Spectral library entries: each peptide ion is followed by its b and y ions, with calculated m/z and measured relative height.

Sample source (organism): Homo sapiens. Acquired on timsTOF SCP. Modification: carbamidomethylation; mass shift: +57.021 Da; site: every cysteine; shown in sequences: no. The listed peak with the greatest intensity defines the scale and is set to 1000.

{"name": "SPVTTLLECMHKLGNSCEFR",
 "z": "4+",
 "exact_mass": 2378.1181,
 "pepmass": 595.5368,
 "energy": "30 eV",
 "mzs": [1110.536, 982.441, 890.900, 769.837, 755.891, 689.821, 624.301, 611.261, 599.340, 555.772, 486.256, 451.230, 322.187, 284.160],
 "intensities": [328, 528, 224, 496, 632, 336, 440, 472, 560, 440, 544, 504, 560, 1000],
 "ion": ["y9+", "y8+", "y14++", "y12++", "b13++", "y11++", "y10++", "y4+", "b6+", "y9++", "b5+", "y3+", "y2+", "b3+"]}

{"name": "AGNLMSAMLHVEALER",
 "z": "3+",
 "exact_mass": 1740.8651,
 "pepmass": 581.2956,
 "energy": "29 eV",
 "mzs": [1168.614, 1026.486, 853.453, 807.411, 776.343, 750.389, 716.394, 693.847, 663.321, 628.327, 617.325, 584.811, 549.292, 488.283, 483.772, 427.230, 417.246, 356.193, 243.109],
 "intensities": [142, 253, 432, 358, 130, 142, 488, 1000, 191, 858, 389, 358, 481, 364, 512, 395, 525, 420, 636],
 "ion": ["y10+", "b10+", "y7+", "y14++", "b8+", "y13++", "y6+", "y12++", "b13++", "y11++", "y5+", "y10++", "y9++", "y4+", "y8++", "y7++", "y3+", "b4+", "b3+"]}

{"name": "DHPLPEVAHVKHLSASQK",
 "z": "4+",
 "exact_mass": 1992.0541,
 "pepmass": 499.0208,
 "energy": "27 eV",
 "mzs": [1134.638, 765.923, 717.397, 689.325, 612.330, 567.823, 520.273, 499.293, 463.230, 433.241, 362.203, 345.166, 317.182, 275.171, 253.093],
 "intensities": [355, 752, 207, 207, 372, 364, 818, 785, 1000, 405, 446, 347, 74, 579, 438],
 "ion": ["y10+", "y14++", "y13++", "b6+", "b11++", "y10++", "y5+", "y9++", "b4+", "y4+", "y3+", "b6++", "y6++", "y2+", "b2+"]}

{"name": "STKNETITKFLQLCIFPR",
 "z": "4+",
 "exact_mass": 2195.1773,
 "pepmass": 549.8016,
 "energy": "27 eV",
 "mzs": [875.447, 805.439, 711.900, 692.355, 661.315, 632.351, 597.329, 532.324, 438.227, 431.225, 419.240, 272.172],
 "intensities": [320, 573, 825, 476, 204, 204, 777, 1000, 388, 350, 350, 495],
 "ion": ["b8+", "y6+", "y11++", "y5+", "b6+", "b11++", "y9++", "y4+", "b8++", "b4+", "y3+", "y2+"]}

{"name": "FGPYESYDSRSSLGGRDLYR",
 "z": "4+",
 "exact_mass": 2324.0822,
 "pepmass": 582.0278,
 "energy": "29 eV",
 "mzs": [930.945, 844.351, 683.863, 640.347, 566.293, 451.266],
 "intensities": [769, 368, 379, 811, 232, 1000],
 "ion": ["y16++", "b7+", "y12++", "y11++", "y4+", "y3+"]}